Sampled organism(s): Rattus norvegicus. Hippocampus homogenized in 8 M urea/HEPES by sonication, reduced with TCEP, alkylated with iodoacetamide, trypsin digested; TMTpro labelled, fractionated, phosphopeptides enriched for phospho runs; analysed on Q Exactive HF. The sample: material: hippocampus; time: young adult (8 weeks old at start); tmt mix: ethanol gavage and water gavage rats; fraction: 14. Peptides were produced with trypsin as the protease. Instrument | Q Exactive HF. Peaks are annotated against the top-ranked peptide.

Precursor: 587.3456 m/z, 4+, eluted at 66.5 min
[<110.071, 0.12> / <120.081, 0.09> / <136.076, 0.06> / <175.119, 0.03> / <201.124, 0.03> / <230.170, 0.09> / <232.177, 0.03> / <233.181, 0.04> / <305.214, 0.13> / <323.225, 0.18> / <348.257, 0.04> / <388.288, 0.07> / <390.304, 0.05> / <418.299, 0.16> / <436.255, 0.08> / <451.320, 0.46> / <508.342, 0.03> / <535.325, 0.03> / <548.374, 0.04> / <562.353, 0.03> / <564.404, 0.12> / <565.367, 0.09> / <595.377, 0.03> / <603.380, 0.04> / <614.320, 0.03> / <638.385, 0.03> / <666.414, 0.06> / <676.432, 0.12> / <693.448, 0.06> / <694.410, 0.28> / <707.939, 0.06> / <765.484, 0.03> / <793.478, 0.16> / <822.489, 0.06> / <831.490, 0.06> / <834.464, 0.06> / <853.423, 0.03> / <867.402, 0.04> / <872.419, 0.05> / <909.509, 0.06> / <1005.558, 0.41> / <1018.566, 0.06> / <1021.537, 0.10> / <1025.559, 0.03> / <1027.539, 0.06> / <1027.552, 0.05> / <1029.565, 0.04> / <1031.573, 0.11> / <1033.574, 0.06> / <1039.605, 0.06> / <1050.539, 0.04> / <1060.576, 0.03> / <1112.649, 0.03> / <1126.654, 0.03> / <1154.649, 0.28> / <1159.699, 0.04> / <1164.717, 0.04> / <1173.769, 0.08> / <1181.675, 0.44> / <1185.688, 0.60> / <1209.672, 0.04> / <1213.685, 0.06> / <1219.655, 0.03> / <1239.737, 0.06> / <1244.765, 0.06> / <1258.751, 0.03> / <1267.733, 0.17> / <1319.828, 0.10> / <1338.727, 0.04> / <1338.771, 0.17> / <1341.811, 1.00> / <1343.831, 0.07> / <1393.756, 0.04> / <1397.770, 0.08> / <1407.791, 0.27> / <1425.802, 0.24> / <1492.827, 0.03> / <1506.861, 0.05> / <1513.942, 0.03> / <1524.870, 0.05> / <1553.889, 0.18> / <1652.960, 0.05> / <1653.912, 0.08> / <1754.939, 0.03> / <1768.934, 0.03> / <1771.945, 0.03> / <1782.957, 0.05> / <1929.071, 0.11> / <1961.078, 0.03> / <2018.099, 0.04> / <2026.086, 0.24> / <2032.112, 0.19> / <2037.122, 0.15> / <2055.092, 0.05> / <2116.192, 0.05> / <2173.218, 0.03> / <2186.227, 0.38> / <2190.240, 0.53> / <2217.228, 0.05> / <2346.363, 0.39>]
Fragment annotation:
451.320 y1
676.432 y3
1319.828 y6
1553.889 y8
1652.960 y9
1929.071 y11
418.299 b1
565.367 b2
694.410 b3
793.478 b4
1027.539 b6
562.353 y2-NH3
603.380 y5-NH3++
1653.912 b9-NH3
390.304 a1
666.414 a3
765.484 a4
2346.363 precursor
120.081 imm. F
305.214 cleaved tag
Candidates, best first:
1. [+304.2071]-LFEVPDPNK[+304.2071]PQK[+304.2071], carrying a sodium ion in place of a proton (+21.982 Da) at an undetermined site: 90%
Measured neutral mass: 2345.353 Da